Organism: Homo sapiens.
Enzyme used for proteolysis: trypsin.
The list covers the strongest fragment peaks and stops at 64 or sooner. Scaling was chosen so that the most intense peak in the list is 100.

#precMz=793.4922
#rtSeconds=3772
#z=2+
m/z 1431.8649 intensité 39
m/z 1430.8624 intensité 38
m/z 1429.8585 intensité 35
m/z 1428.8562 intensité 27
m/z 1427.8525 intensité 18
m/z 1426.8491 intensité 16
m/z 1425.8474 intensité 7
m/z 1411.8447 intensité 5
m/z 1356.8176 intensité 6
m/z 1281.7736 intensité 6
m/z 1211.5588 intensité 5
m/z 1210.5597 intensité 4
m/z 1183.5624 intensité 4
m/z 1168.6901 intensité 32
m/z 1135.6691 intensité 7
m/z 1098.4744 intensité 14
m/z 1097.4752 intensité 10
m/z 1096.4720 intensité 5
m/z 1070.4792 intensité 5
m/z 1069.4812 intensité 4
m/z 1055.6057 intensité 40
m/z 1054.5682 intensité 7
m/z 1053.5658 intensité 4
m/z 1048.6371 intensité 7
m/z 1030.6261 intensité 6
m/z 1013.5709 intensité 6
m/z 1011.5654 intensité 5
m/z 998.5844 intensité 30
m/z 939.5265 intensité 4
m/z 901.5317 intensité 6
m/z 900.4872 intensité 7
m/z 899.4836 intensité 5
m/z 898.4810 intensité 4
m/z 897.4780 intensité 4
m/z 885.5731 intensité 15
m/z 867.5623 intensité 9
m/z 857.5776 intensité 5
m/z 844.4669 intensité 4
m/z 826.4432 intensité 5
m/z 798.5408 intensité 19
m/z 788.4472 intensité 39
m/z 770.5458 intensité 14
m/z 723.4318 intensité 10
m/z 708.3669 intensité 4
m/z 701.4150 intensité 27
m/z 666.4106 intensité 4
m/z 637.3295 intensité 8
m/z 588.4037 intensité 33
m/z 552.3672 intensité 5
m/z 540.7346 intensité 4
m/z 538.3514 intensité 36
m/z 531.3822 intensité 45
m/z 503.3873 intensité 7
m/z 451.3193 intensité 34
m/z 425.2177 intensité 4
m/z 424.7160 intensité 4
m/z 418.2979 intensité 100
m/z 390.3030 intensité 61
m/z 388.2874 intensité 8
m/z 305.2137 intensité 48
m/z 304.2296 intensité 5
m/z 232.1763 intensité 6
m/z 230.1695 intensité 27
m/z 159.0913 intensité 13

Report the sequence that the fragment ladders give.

The uncharged mass of the precursor at m/z 793.4922 (2+) is 1584.970 Da.

Series: y; read from: C-terminus; start: water plus a proton (19.018):
y1 451.3193: +432.3015 = K(+304.21)
y2 538.3514: +87.0321 = S
y3 701.4150: +163.0636 = Y
y4 788.4472: +87.0322 = S
y5 901.5317: +113.0845 = L/I
y6 998.5844: +97.0527 = P
y7 1055.6057: +57.0213 = G
y8 1168.6901: +113.0844 = L/I
Whole peptide (MH+) minus the last y ion: 417.29 = L/I with the terminal +304.21

From a start of one proton (1.007), the b ions read from the N-terminal end:
b1 418.2979: +417.2906 = L/I with the terminal +304.21
b2 531.3822: +113.0843 = L/I
b3 588.4037: +57.0215 = G
b5 798.5408: +210.1371 = a gap consistent with L/I + P
b6 885.5731: +87.0323 = S
b7 1048.6371: +163.0640 = Y
b8 1135.6691: +87.0320 = S
From the last b ion up to MH+ less water: 432.30 = K(+304.21)

Peptide match [TMTpro]-ILGPLSYSK[TMTpro]; calc. mass 1584.974 Da. Telling L from I takes more than these masses.

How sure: 99%
Peak annotations:
305.2137 intact tag
390.3030 a1
418.2979 b1
451.3193 y1
503.3873 a2
531.3822 b2
538.3514 y2
588.4037 b3
701.4150 y3
770.5458 a5
788.4472 y4
798.5408 b5
857.5776 a6
867.5623 b6-H2O
885.5731 b6
901.5317 y5
998.5844 y6
1030.6261 b7-H2O
1048.6371 b7
1055.6057 y7
1135.6691 b8
1168.6901 y8